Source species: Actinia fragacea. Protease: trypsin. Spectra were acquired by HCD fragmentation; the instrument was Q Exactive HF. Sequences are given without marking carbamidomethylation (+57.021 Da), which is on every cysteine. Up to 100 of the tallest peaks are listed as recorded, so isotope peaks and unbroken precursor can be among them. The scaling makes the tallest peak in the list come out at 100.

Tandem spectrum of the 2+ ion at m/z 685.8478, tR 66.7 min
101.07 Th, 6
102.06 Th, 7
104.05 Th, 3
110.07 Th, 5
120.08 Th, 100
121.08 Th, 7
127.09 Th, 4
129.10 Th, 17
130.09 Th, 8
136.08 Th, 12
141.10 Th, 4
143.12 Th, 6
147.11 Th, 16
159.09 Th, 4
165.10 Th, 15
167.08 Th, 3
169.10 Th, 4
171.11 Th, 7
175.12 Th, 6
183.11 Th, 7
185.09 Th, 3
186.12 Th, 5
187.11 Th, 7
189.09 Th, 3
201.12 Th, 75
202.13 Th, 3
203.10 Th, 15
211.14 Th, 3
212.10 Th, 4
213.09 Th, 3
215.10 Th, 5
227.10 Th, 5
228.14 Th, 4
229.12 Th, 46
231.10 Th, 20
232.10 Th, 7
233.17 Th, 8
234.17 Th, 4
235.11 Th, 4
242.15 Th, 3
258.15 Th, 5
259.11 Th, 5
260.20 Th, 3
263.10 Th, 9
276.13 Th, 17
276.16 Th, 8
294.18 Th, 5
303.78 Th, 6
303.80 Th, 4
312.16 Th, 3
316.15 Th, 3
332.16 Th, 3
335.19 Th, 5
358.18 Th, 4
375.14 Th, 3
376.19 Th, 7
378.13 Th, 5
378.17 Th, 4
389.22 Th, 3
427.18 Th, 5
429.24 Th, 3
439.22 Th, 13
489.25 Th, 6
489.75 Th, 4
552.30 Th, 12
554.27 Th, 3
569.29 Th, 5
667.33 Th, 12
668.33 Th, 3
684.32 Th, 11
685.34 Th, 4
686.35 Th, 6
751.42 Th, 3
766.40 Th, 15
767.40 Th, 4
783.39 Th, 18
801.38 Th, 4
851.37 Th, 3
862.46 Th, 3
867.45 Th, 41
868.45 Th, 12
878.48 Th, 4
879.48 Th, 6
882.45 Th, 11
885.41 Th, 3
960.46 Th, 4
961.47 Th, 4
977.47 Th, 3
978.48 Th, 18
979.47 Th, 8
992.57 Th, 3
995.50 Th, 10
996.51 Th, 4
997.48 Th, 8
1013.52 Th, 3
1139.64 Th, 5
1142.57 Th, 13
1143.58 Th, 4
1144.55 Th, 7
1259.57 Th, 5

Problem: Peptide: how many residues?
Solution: Residues: 11.

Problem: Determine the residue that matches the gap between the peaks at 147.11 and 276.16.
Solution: The step is 129.05; glutamate (E) has residue mass 129.04 and matches it.

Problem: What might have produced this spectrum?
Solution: DLFQTVDLYEK
P(correct): 0.99
Lower-ranked matches: -

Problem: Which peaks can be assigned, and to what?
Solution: 101.07 = imm Q | 102.06 = imm E | 120.08 = imm F | 121.08 = imm F isotope | 129.10 = y1-H2O | 130.09 = y1-NH3 | 136.08 = imm Y | 147.11 = y1 | 187.11 = int VD-CO | 201.12 = a2 | 202.13 = a2 isotope | 215.10 = int VD | 229.12 = b2 | 258.15 = y2-H2O | 276.13 = int FQ | 276.16 = y2 | 316.15 = int TVD | 358.18 = b3-H2O | 376.19 = b3 | 389.22 = int LFQ | 429.24 = int TVDL | 439.22 = y3 | 489.25 = y8-H2O^2+ | 489.75 = y8-H2O^2+ isotope | 552.30 = y4 | 667.33 = y5 | 668.33 = y5 isotope | 766.40 = y6 | 767.40 = y6 isotope | 801.38 = b7-H2O | 867.45 = y7 | 868.45 = y7 isotope | 978.48 = y8-NH3 | 979.47 = y8-NH3 isotope | 995.50 = y8 | 996.51 = y8 isotope | 1142.57 = y9 | 1143.58 = y9 isotope

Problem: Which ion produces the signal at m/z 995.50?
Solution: m/z 995.50 is identified as y8, representing the last 8 residues (QTVDLYEK), charge 1+.